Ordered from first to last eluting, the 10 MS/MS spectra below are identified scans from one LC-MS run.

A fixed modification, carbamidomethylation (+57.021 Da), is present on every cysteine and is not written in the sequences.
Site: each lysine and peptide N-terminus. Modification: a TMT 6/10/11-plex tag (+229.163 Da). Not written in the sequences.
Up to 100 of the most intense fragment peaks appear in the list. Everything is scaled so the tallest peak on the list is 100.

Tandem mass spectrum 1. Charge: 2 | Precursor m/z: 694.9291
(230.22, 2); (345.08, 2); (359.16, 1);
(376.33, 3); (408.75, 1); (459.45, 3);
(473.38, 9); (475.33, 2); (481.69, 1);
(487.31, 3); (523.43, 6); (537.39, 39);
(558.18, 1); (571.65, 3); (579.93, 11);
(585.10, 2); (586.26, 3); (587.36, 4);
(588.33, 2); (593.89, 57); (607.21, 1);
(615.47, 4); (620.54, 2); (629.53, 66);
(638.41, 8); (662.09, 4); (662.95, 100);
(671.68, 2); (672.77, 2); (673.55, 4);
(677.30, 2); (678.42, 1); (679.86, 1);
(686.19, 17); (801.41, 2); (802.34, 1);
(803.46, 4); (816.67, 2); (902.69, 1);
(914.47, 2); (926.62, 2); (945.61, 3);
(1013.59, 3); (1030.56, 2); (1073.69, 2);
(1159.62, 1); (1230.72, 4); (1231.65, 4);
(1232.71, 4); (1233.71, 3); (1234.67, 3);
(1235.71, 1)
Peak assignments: 376.33 = y1 | 459.45 = a2 | 475.33 = y2 | 487.31 = b2 | 586.26 = b3 | 673.55 = b4 | 686.19 = precursor-H2O 2+ | 803.46 = y5
Top hit: EQVSQLVK [strong]
Mods: only the fixed ones
Backbone bonds with an ion: 5 of 7
Order not fixed by the main ion series: E1-Q2, Q5-L6

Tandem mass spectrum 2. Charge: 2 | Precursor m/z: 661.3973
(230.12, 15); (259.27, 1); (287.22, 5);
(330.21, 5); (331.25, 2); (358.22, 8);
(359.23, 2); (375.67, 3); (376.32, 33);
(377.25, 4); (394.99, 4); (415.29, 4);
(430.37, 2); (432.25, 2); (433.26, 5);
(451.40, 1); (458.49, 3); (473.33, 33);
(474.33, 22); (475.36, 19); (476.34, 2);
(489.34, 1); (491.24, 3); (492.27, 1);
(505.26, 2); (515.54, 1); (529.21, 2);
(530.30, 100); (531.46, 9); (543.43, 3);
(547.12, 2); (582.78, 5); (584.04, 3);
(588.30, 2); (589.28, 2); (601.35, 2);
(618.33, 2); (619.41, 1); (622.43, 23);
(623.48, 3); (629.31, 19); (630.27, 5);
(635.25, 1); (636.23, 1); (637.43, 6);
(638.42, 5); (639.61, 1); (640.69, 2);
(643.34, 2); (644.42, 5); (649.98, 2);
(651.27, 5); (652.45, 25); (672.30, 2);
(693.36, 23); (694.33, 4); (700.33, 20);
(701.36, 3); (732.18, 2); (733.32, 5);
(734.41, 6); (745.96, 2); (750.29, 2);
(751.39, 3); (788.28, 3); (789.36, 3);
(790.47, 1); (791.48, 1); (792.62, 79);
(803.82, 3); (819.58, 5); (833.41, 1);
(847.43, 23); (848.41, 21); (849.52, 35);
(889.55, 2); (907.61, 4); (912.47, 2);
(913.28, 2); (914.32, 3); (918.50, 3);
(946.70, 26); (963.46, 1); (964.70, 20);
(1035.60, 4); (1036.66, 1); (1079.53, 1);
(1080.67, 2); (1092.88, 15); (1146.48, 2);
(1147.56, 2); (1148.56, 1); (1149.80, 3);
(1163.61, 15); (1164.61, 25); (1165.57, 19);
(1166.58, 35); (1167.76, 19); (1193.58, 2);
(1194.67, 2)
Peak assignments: 287.22 = b1 | 330.21 = a2 | 358.22 = b2 | 376.32 = y1 | 377.25 = y1 13C | 415.29 = b3 | 475.36 = y2 | 476.34 = y2 13C | 530.30 = b4 | 531.46 = b4 13C | 601.35 = a5 | 622.43 = y3 | 623.48 = y3 13C | 629.31 = b5 | 630.27 = b5 13C | 652.45 = precursor-H2O 2+ | 693.36 = y4 | 694.33 = y4 13C | 700.33 = b6 | 701.36 = b6 13C | 792.62 = y5 | 847.43 = b7 | 889.55 = y6-H2O | 907.61 = y6 | 918.50 = a8 | 946.70 = b8 or y7-H2O | 964.70 = y7 | 1035.60 = y8 | 1036.66 = y8 13C
Top hit: GAGDVAFVK [very strong]
Mods: only the fixed ones
Backbone bonds with an ion: 8 of 8
Order not fixed by the main ion series: none

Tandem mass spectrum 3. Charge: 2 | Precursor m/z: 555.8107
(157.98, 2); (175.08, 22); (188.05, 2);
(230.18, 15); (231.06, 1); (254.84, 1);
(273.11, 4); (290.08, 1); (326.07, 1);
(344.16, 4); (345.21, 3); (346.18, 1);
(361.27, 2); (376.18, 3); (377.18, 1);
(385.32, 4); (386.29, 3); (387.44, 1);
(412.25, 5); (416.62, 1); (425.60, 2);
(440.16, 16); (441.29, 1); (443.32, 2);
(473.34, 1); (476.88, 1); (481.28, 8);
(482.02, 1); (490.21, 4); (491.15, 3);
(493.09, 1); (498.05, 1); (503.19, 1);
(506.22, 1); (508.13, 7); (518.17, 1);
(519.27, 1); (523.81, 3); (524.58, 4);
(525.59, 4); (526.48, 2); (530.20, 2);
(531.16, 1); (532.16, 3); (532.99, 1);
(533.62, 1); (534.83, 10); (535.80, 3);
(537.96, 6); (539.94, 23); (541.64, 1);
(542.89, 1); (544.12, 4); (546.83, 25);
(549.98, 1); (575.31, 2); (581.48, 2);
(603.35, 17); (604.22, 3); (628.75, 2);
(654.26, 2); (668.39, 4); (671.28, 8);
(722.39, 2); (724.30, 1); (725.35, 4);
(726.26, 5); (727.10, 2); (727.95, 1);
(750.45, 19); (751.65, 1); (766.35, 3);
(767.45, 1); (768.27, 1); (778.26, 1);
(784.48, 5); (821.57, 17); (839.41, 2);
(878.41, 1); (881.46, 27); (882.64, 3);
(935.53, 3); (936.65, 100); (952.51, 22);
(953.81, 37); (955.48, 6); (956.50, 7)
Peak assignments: 157.98 = y1-NH3 | 175.08 = y1 | 273.11 = y2-NH3 | 344.16 = y3-NH3 | 412.25 = a2 | 440.16 = b2 | 441.29 = b2 13C | 490.21 = y4-H2O | 508.13 = y4 | 546.83 = precursor-H2O 2+ | 575.31 = a3 | 603.35 = b3 | 604.22 = b3 13C | 654.26 = y5-NH3 | 671.28 = y5 | 750.45 = b4 | 751.65 = b4 13C | 766.35 = y6-H2O | 767.45 = y6-H2O 13C | 784.48 = y6 | 821.57 = b5 | 936.65 = b6
Top hit: PLYFADR [very strong]
Mods: only the fixed ones
Backbone bonds with an ion: 6 of 6
Order not fixed by the main ion series: none

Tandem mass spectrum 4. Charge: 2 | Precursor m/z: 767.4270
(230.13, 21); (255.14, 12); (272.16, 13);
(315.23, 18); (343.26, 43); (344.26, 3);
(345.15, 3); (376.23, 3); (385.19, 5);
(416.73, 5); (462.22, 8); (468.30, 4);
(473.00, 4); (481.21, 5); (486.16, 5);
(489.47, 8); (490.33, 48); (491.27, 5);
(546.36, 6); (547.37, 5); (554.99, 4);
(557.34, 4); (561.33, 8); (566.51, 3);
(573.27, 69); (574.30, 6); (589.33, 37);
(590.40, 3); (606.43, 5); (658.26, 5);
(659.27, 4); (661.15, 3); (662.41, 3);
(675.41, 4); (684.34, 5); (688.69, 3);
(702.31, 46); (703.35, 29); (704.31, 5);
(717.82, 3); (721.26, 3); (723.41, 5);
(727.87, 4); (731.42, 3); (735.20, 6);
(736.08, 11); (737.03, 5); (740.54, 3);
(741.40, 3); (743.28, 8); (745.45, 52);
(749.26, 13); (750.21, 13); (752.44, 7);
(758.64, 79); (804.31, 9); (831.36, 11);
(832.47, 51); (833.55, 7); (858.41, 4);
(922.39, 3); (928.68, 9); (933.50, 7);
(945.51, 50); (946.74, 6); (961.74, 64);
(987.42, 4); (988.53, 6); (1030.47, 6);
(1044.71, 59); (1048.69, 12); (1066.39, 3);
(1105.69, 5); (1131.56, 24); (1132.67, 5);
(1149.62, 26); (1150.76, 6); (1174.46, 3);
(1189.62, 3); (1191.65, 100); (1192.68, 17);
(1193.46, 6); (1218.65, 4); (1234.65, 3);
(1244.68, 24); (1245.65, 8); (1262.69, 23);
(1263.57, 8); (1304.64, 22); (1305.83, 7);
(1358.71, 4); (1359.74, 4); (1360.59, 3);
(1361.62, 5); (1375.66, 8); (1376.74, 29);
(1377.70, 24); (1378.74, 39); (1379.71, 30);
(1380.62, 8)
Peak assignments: 255.14 = y2-NH3 | 272.16 = y2 | 315.23 = a1 | 343.26 = b1 | 385.19 = y3 | 462.22 = a2 | 468.30 = y4-H2O | 490.33 = b2 | 491.27 = b2 13C | 561.33 = a3 | 573.27 = y5 | 574.30 = y5 13C | 589.33 = b3 | 590.40 = b3 13C | 675.41 = a4 | 684.34 = y6-H2O | 702.31 = y6 | 758.64 = precursor-H2O 2+ | 831.36 = y7 | 832.47 = b5 | 833.55 = b5 13C | 933.50 = a6 | 945.51 = y8 | 1030.47 = b7-H2O | 1044.71 = y9 | 1048.69 = b7 | 1131.56 = b8-H2O | 1149.62 = b8 | 1150.76 = b8 13C | 1191.65 = y10 | 1192.68 = y10 13C | 1234.65 = a9 | 1244.68 = b9-H2O | 1262.69 = b9 | 1263.57 = b9 13C | 1359.74 = b10 | 1360.59 = b10 13C
Top hit: LFVNEESTIPR [very strong]
Mods: only the fixed ones
Backbone bonds with an ion: 10 of 10
Order not fixed by the main ion series: none

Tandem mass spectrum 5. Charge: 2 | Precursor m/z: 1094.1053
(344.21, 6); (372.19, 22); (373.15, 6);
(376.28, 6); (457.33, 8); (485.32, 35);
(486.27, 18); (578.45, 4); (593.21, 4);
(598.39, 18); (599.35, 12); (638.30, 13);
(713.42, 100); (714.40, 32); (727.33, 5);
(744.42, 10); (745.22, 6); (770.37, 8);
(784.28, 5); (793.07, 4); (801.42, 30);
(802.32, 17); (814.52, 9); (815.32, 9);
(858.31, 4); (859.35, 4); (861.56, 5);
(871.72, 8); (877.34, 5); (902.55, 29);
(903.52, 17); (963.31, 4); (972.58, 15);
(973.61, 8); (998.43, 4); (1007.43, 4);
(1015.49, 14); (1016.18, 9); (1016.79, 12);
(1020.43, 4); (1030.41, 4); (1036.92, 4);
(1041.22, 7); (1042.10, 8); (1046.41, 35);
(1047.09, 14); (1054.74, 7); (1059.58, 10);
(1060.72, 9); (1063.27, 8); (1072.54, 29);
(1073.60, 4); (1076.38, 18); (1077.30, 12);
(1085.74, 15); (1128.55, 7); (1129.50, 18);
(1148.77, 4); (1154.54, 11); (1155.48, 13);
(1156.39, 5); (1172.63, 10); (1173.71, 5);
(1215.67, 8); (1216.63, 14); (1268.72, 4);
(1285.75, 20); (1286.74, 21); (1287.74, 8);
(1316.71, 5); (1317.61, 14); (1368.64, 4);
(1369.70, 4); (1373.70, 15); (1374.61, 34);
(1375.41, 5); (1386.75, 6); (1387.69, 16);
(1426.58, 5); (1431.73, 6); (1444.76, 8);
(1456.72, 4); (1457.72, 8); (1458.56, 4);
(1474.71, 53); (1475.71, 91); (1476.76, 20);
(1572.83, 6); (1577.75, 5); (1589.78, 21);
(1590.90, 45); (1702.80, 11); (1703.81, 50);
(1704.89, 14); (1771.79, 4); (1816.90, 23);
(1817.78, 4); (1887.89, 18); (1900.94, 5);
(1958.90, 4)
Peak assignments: 344.21 = a2 | 372.19 = b2 | 373.15 = b2 13C | 457.33 = a3 | 485.32 = b3 | 598.39 = b4 | 713.42 = b5 | 714.40 = b5 13C | 727.33 = y6-NH3 | 744.42 = y6 | 784.28 = y7-NH3 | 801.42 = y7 | 802.32 = y7 13C | 814.52 = b6 | 902.55 = y8 | 903.52 = y8 13C | 972.58 = b8 | 973.61 = b8 13C | 998.43 = y9-NH3 | 1015.49 = y9 | 1059.58 = b9 | 1128.55 = y10 | 1172.63 = b10 | 1173.71 = b10 13C | 1215.67 = y11 | 1268.72 = b11-NH3 | 1285.75 = b11 | 1286.74 = b11 13C | 1316.71 = y12 | 1373.70 = y13 | 1386.75 = b12 | 1456.72 = y14-H2O | 1457.72 = y14-NH3 | 1458.56 = y14-NH3 13C | 1474.71 = y14 | 1572.83 = y15-NH3 | 1589.78 = y15 | 1702.80 = y16
Top hit: AAILDTGTSLITGPTEEIR [very strong]
Mods: only the fixed ones
Backbone bonds with an ion: 12 of 18
Order not fixed by the main ion series: A1-A2, P14-R19

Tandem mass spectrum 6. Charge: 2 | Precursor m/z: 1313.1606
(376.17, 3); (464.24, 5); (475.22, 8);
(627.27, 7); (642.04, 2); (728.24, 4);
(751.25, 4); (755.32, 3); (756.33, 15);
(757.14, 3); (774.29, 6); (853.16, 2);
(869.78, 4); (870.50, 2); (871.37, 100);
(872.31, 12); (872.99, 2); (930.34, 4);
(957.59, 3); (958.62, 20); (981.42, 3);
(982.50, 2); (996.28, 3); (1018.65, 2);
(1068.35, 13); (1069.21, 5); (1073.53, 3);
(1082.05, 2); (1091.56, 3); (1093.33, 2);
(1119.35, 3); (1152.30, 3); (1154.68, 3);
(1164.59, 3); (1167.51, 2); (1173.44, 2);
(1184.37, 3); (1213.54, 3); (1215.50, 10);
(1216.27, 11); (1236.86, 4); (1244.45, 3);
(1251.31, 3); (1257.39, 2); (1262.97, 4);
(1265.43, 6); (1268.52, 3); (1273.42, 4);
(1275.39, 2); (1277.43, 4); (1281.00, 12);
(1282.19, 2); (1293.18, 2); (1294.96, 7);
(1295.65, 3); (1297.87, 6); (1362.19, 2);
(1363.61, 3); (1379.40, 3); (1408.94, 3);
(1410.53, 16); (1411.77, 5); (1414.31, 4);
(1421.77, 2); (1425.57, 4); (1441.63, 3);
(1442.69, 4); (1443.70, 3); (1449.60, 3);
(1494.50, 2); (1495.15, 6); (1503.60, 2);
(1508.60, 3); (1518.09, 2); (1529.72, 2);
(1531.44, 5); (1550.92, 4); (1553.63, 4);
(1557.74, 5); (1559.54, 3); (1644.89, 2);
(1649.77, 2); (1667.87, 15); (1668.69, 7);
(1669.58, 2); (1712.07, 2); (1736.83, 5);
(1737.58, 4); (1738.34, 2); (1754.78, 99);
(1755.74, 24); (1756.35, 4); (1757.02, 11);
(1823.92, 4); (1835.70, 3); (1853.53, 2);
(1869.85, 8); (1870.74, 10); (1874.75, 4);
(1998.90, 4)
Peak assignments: 376.17 = y1 | 464.24 = b2 | 475.22 = y2 | 627.27 = b3 | 728.24 = a4 | 751.25 = y4 | 756.33 = b4 | 757.14 = b4 13C | 871.37 = b5 | 872.31 = b5 13C | 930.34 = a6 | 958.62 = b6 | 981.42 = y6 | 982.50 = y6 13C | 1068.35 = y7 | 1069.21 = y7 13C | 1215.50 = y8 | 1410.53 = b10 | 1425.57 = y10-NH3 | 1442.69 = y10 | 1443.70 = y10 13C | 1553.63 = y11-NH3 | 1557.74 = b11 | 1644.89 = b12 | 1649.77 = y12-H2O | 1667.87 = y12 | 1668.69 = y12 13C | 1736.83 = y13-H2O | 1754.78 = y13 | 1755.74 = y13 13C | 1869.85 = y14 | 1870.74 = y14 13C | 1874.75 = b14 | 1998.90 = y15
Top hit: AYYEN(+0.98)SPQQVFSTEFEVK [strong]
Mods: deamidation on N5
Backbone bonds with an ion: 12 of 17
Order not fixed by the main ion series: A1-Y2, P7-Q8, Q9-V10, T13-E14, F15-E16

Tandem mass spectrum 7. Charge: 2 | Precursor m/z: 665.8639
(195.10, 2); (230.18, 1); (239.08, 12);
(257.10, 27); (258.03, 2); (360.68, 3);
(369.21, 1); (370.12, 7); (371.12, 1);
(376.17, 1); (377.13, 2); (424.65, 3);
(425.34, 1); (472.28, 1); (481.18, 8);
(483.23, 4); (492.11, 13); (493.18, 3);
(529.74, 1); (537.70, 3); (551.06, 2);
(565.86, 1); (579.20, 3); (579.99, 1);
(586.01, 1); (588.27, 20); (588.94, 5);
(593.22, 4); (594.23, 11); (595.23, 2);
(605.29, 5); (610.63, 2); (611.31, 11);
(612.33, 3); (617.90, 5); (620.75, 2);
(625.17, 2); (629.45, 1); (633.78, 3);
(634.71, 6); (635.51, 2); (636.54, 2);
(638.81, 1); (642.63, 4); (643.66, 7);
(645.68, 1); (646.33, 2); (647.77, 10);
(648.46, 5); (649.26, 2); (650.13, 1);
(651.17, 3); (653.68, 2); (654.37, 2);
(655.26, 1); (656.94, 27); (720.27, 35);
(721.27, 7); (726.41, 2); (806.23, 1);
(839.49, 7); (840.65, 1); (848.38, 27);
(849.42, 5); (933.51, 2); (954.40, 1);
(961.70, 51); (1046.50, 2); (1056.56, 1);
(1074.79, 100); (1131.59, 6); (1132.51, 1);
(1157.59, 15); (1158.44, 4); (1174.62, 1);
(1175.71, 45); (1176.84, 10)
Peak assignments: 239.08 = y2-H2O | 257.10 = y2 | 370.12 = y3 | 371.12 = y3 13C | 483.23 = y4 | 492.11 = b2 | 493.18 = b2 13C | 588.27 = b3-NH3 | 593.22 = y5-H2O | 594.23 = y5-NH3 | 595.23 = y5-NH3 13C | 605.29 = b3 | 611.31 = y5 | 612.33 = y5 13C | 656.94 = precursor-H2O 2+ | 720.27 = b4 | 721.27 = b4 13C | 726.41 = y6 | 839.49 = y7 | 840.65 = y7 13C | 848.38 = b5 | 849.42 = b5 13C | 933.51 = a6 | 961.70 = b6 | 1074.79 = b7 | 1157.59 = b8-H2O | 1158.44 = b8-H2O 13C | 1175.71 = b8 | 1176.84 = b8 13C
Top hit: FDLDQLITH [very strong]
Mods: only the fixed ones
Backbone bonds with an ion: 7 of 8
Order not fixed by the main ion series: F1-D2

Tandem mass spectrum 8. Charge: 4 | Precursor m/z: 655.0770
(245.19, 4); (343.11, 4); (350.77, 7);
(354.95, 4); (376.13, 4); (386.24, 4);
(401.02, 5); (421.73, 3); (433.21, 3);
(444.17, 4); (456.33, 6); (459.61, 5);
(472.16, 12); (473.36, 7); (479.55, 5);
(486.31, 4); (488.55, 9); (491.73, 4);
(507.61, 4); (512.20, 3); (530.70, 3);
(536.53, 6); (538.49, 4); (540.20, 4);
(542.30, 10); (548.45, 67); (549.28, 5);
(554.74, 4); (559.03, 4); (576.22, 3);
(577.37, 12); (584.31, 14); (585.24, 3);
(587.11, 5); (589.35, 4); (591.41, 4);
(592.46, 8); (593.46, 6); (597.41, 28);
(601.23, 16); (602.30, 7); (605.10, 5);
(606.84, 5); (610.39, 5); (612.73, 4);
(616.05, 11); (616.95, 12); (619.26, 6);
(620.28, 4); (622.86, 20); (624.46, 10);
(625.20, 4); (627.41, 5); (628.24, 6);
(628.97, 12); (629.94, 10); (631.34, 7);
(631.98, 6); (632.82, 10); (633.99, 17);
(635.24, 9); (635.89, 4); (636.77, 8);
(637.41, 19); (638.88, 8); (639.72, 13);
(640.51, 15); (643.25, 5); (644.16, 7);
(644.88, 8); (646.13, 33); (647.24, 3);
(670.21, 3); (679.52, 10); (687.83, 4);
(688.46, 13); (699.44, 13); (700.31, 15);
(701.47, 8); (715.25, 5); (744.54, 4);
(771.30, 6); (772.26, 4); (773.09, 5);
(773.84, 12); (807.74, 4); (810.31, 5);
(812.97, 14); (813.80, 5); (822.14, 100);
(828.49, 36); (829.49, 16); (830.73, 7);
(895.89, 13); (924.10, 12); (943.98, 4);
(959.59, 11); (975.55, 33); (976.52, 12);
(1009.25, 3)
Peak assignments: 456.33 = b2 | 472.16 = y3 | 548.45 = y15 3+ | 584.31 = b3 | 585.24 = b3 13C | 597.41 = y16 3+ | 601.23 = y4 | 602.30 = y4 13C | 639.72 = y11 2+ | 688.46 = y12 2+ | 699.44 = b4 | 700.31 = y5 | 701.47 = y5 13C | 771.30 = y6 | 772.26 = y6 13C | 773.84 = y14 2+ | 812.97 = y15-H2O 2+ | 822.14 = y15 2+ | 828.49 = b5 | 829.49 = b5 13C | 895.89 = y16 2+ | 924.10 = b15 2+ | 959.59 = b16 2+ | 975.55 = b6 | 976.52 = b6 13C
Top hit: LLQDEFPGIPSPLDAAVECHR plus an aluminium ion in place of three protons (+23.958 Da), site not determined [strong]

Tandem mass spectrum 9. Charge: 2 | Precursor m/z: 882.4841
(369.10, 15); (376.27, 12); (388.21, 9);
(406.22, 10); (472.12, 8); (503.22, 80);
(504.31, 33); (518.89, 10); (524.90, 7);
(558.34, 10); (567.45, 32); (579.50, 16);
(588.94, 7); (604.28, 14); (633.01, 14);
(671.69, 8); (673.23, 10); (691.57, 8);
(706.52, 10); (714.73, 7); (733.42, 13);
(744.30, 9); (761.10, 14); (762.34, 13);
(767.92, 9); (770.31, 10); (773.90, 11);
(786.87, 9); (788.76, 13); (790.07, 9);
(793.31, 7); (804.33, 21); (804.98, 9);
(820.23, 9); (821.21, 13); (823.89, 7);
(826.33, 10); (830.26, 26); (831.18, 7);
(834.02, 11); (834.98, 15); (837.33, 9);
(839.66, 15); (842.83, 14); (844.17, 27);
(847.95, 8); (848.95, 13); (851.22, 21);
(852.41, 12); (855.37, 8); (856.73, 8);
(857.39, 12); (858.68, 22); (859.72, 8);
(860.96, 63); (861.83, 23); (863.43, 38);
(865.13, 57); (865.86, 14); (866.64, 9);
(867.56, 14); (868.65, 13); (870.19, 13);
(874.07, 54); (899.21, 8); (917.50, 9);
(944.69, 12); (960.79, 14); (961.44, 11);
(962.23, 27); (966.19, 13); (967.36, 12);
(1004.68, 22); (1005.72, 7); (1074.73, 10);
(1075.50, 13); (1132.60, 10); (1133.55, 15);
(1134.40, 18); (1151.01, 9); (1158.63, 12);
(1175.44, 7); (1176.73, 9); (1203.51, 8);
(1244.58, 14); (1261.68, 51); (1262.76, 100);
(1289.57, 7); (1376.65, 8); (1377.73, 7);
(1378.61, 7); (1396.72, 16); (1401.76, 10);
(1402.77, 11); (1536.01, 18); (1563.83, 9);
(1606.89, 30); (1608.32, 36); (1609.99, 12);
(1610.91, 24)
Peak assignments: 388.21 = b2 | 503.22 = b3 | 504.31 = b3 13C | 604.28 = a4 | 733.42 = a5 | 830.26 = b6-H2O | 831.18 = b6-H2O 13C | 961.44 = b7 | 1074.73 = b8 | 1132.60 = y10 | 1175.44 = b9 | 1261.68 = y11 | 1376.65 = y12 | 1377.73 = y12 13C | 1401.76 = b11
Top hit: GTDEESILTLLTSR [very strong]
Mods: only the fixed ones
Backbone bonds with an ion: 7 of 13
Order not fixed by the main ion series: G1-T2, E5-I7, T12-R14

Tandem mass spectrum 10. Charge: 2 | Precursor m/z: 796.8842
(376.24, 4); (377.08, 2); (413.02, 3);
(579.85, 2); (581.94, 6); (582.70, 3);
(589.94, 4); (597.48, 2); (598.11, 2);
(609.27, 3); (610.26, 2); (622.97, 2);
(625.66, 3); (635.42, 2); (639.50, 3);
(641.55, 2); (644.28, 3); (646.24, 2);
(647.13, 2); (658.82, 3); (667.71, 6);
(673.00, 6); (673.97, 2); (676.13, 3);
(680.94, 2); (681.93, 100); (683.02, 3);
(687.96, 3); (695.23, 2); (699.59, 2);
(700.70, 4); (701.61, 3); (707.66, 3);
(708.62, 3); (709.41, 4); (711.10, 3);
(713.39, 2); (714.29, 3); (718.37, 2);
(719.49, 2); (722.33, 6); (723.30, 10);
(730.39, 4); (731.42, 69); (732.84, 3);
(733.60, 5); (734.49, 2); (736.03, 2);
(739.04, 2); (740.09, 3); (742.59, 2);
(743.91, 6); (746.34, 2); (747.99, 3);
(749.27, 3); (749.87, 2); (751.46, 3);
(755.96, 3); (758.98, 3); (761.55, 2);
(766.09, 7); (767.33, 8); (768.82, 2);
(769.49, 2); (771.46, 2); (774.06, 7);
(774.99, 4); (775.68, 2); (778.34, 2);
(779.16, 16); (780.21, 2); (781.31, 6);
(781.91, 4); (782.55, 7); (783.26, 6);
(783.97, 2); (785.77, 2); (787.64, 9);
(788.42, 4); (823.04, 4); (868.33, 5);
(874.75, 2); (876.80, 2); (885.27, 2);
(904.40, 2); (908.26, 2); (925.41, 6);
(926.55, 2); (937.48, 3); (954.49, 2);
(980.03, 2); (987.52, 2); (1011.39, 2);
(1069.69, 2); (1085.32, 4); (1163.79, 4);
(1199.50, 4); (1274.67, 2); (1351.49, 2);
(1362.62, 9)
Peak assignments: 749.27 = b4-H2O | 767.33 = b4 | 787.64 = precursor-H2O 2+ | 925.41 = b6 | 926.55 = b6 13C | 1085.32 = b7 | 1362.62 = b9
Top hit: FDFQGTCNYVL [strong]
Mods: only the fixed ones
Backbone bonds with an ion: 4 of 10
Order not fixed by the main ion series: F1-Q4, G5-T6, N8-Y9, V10-L11

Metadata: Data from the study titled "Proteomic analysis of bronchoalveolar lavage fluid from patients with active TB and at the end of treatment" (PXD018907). Sample organism: Homo sapiens. Sample conditions: material: bronchoalveolar lavage fluid supernatant; mixed groups: active TB pretreatment and end of treatment in one TMT set; extract: albumin and IgG depleted, C18 StageTip fractionated peptides; fraction: fraction 4. The digest was prepared with trypsin. These are CID spectra acquired on Orbitrap Fusion Lumos. Fragment tolerance: 0.5 m/z.